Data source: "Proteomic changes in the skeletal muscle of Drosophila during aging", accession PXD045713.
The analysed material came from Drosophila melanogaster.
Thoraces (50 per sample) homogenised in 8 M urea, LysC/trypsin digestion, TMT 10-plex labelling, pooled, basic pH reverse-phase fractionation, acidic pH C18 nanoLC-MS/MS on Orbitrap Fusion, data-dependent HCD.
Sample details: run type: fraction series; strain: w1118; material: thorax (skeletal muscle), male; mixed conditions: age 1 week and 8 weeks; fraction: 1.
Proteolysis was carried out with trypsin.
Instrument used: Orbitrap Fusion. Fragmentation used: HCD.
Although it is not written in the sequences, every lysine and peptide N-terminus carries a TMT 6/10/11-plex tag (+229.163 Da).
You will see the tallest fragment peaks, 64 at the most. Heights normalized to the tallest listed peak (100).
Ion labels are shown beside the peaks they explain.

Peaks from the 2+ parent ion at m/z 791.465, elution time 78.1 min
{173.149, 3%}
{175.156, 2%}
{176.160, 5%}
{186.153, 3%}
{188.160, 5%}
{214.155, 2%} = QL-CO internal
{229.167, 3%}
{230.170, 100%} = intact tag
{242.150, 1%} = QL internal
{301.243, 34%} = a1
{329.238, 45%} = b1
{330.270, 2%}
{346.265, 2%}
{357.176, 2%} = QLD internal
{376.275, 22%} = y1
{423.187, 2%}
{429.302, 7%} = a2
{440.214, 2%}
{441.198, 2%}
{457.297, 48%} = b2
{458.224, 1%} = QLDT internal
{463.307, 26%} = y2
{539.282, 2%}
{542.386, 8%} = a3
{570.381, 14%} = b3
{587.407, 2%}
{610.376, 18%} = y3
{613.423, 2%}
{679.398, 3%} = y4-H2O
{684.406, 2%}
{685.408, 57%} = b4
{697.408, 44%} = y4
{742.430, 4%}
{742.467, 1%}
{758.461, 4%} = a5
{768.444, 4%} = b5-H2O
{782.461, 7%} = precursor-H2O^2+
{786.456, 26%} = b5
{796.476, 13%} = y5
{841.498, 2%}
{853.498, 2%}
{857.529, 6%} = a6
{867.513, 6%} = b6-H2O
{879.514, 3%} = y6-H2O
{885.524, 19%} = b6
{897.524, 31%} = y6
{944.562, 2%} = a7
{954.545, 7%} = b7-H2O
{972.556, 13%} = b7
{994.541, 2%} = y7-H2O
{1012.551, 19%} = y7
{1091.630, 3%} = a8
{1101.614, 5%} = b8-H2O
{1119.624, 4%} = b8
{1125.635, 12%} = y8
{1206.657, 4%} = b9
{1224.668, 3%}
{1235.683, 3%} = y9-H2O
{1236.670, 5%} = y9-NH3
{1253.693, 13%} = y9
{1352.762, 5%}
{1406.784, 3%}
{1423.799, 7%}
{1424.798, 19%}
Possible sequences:
1) VQLDTVSFSK | confident, 99%
Molecular formula: C66[13C]8H122N14[15N]2O21
Cleavages seen: 9 of 9
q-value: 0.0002
Observed mass: 1580.915 Da
Residues whose order the peaks leave open: none